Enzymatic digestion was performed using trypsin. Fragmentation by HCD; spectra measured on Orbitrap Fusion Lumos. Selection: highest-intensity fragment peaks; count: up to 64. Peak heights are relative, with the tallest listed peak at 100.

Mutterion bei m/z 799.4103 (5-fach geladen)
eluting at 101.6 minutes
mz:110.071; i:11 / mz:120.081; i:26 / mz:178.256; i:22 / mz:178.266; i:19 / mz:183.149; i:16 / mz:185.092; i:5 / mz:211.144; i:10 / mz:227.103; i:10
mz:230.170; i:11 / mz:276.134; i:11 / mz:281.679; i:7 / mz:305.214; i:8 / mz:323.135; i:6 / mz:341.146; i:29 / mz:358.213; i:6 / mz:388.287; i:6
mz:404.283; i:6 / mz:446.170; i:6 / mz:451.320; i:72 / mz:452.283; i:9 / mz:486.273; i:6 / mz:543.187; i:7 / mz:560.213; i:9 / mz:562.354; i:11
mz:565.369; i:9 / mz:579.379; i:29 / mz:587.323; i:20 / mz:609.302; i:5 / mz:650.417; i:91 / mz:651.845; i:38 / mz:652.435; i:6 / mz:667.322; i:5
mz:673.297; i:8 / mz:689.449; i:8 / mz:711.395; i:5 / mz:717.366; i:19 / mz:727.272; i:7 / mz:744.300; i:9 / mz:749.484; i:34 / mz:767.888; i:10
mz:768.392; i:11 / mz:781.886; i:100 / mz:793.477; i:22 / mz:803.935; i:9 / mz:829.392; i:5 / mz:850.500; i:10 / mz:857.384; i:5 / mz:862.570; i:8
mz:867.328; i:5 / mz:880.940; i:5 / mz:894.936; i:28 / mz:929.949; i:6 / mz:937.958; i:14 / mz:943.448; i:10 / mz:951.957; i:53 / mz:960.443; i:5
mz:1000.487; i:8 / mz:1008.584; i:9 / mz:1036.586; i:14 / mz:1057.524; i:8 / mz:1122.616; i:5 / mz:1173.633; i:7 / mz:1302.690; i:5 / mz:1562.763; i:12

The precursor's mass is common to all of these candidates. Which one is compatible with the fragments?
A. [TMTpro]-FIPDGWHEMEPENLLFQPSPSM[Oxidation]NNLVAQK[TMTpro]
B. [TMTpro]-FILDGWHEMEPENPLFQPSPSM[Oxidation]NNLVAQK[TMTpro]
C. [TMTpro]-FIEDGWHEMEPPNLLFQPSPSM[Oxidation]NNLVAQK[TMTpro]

B fits best. Matched b and y ions by option: 9 for A, 21 for B and 9 for C.

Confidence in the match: firm
Fragment ions: y1 = 451.32; y2 = 579.38; y3 = 650.42; y4 = 749.48; y5 = 862.57; y10++ = 711.40; b1 = 452.28; b2 = 565.37; b4 = 793.48; b5 = 850.50; b6 = 1036.59; b7 = 1173.63; b7++ = 587.32; b8 = 1302.69; b8++ = 651.85; b9++ = 717.37; b10 = 1562.76; b10++ = 781.89; b12++ = 894.94; b13++ = 951.96; b14++ = 1000.49; y2-NH3 = 562.35; y2-NH3++ = 281.68; b13-NH3++ = 943.45; a6 = 1008.58; internal PL-CO = 183.15; internal PS = 185.09; internal PL = 211.14; internal EP = 227.10; internal FQ = 276.13; internal PEN-H2O = 323.14; internal PEN = 341.15; internal PLF = 358.21; internal PSM[Oxidation]N = 446.17; internal PLFQ = 486.27; internal PSM[Oxidation]NN = 560.21; internal PSM[Oxidation]NNL = 673.30; imm H = 110.07; imm F = 120.08; cleaved tag = 305.21